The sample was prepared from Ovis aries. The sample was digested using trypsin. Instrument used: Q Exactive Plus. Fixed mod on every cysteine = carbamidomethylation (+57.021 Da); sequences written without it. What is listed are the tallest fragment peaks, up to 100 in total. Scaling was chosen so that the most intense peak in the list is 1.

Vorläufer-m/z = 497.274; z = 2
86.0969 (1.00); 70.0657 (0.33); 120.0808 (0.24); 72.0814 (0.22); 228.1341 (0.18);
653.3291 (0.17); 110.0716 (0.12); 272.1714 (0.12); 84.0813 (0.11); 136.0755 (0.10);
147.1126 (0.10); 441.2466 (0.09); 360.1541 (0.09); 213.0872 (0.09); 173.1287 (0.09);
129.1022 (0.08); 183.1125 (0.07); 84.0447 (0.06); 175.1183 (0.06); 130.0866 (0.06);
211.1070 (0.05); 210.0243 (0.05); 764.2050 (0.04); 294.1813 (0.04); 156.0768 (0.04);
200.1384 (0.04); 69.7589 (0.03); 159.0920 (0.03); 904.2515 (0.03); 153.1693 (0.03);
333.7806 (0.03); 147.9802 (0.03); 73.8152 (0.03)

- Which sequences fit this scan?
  {"INLPDFFK": "98%"}

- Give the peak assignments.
  147.1126 is y1+, 294.1813 is y2+, 441.2466 is y3+, 653.3291 is y5+, 228.1341 is b2+, 129.1022 is y1-H2O+, 130.0866 is y1-NH3+, 211.1070 is b2-NH3+, 200.1384 is a2+, 213.0872 is int PD, 360.1541 is int PDF, 70.0657 is imm P, 84.0813 is imm K-NH3, 86.0969 is imm L/I, 120.0808 is imm F

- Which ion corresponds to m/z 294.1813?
  m/z 294.1813 corresponds to y2+, i.e. the last 2 residues (FK), charge 1+.

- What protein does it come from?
  Cilia and flagella associated protein 251 (CFAP251, A0AC11BKI6), residues 1091 to 1098.